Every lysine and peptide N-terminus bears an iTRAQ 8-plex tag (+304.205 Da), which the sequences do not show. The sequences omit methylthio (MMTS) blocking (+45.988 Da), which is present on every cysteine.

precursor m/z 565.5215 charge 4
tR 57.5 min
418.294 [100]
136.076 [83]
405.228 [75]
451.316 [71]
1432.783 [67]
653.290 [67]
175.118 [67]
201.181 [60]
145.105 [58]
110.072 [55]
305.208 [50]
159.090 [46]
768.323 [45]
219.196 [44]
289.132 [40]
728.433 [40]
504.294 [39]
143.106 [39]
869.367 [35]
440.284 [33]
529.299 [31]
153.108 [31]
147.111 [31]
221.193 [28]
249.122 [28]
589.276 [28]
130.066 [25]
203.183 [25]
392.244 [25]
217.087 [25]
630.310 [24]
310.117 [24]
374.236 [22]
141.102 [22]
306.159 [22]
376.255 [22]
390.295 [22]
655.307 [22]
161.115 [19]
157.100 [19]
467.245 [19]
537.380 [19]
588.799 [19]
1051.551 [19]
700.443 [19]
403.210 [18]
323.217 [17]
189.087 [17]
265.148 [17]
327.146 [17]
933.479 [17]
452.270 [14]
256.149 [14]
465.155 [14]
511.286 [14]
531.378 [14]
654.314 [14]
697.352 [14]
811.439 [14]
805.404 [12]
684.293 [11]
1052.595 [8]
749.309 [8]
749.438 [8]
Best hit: SHFEQWGTLTDCVVMR
Confidence: 0.99
PTMs: only the fixed ones
Calculated mass: 2258.0589 Da
Precursor error: -0.9 ppm
Cleavages seen: 12 of 15
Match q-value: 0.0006
Peaks accounted for: imm. H 110.072, imm. W 159.090, y1 175.118, b2-H2O++ 256.149, y2-NH3 289.132, y2 306.159, y5++ 327.146, b1 392.244, b4++ 403.210, y3 405.228, b5++ 467.245, y4 504.294, b2-H2O 511.286, b2 529.299, b7++ 588.799, b8-H2O++ 630.310, y5 653.290, y6 768.323, b4 805.404, y7 869.367, b5 933.479

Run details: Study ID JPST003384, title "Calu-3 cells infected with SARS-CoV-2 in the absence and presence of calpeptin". Sample: Homo sapiens. Sample conditions: strain: Calu-3; material: cells. The proteins were cleaved with trypsin. Acquired on TripleTOF 5600.